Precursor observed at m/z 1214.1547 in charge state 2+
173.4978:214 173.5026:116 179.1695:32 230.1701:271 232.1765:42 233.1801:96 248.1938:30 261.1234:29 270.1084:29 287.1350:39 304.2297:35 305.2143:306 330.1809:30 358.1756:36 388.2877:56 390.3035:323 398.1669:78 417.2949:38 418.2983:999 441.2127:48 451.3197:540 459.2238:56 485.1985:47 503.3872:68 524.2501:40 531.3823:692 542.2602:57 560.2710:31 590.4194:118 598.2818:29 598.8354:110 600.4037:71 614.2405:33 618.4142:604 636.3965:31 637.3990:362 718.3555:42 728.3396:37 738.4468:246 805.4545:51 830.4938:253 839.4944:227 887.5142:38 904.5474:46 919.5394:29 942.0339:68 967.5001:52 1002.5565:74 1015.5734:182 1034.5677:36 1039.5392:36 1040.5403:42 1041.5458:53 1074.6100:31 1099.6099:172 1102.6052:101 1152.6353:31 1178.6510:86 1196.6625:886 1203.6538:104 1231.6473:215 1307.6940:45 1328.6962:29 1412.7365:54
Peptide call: [TMTpro]-LLSPDGQSEPPYTTWK[TMTpro] [very strong]
Theoretical neutral mass: 2426.2979 Da
Mass error: -1.2 ppm
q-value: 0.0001
Neutral mass: 2426.295 Da
Order taken from the database: P4-D5
Fragment annotation: {"internal PY": 261.1234, "internal PDG": 270.1084, "whole tag": 305.2143, "internal PPY": 358.1756, "a1+": 390.3035, "internal PDGQ": 398.1669, "b1+": 418.2983, "y1+": 451.3197, "internal PPYT": 459.2238, "internal PDGQS": 485.1985, "a2+": 503.3872, "b2+": 531.3823, "internal PPYTT": 560.2710, "a3+": 590.4194, "b3-H2O+": 600.4037, "internal PDGQSE": 614.2405, "b3+": 618.4142, "y2+": 637.3990, "y3+": 738.4468, "b5+": 830.4938, "y4+": 839.4944, "b6+": 887.5142, "y5+": 1002.5565, "b7+": 1015.5734, "a8+": 1074.6100, "y6+": 1099.6099, "b8+": 1102.6052, "y7-H2O+": 1178.6510, "y7+": 1196.6625, "a9+": 1203.6538, "b9+": 1231.6473, "y8-H2O+": 1307.6940, "b10+": 1328.6962, "y9+": 1412.7365}

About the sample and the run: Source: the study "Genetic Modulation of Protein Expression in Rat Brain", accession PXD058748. The sample originates from Rattus norvegicus. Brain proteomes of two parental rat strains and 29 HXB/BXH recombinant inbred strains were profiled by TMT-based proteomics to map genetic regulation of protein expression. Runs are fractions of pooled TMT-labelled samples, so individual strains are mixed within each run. Recorded for this sample: material: whole brain. Digest: trypsin. Setup: Orbitrap Fusion, HCD.